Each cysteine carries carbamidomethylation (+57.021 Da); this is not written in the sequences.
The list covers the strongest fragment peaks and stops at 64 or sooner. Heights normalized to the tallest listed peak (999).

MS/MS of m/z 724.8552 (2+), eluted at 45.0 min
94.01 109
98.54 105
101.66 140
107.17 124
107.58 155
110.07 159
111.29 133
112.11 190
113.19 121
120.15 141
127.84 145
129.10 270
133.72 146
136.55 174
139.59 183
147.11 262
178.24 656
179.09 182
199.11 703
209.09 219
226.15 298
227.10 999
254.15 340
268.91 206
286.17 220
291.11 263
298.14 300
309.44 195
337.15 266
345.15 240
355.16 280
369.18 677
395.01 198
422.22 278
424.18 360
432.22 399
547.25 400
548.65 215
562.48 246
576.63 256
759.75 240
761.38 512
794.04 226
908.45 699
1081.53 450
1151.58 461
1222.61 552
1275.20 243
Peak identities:
- y4+, 432.22
- y5+ +D, 547.25
- y7+ +TL, 761.38
- y8+ +F, 908.45
- y11+ +GSV, 1151.58
- y12+ +A, 1222.61
- b2+ +(+26)-EA, 227.10
- b3+ +A, 298.14
- b4+ +G, 355.16
- b2-H2O+, 209.09
- b4-H2O+, 337.15
- b5-H2O+, 424.18
- a2+, 199.11
Possible peptides:
1. (+26)-EAAGSVFTLDAEGR - 85%
2. something else - 15%
Calculated monoisotopic mass: 1447.6943 Da
Error: +1.1 ppm
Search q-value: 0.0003
Neutral mass: 1447.696 Da
Order not fixed by the main ion series: E1-A2, S5-V6, T8-L9, A11-R14

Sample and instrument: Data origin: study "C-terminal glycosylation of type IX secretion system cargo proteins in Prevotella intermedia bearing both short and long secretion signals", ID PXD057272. Source species: Prevotella intermedia ATCC 25611 = DSM 20706. Recorded for this sample: strain: ATCC 25611; medium: brain-heart infusion and tryptic soy broth with hemin, vitamin K and cysteine; time: 24 h growth. The enzyme used for digestion was trypsin. Source instrument: Orbitrap Fusion Lumos.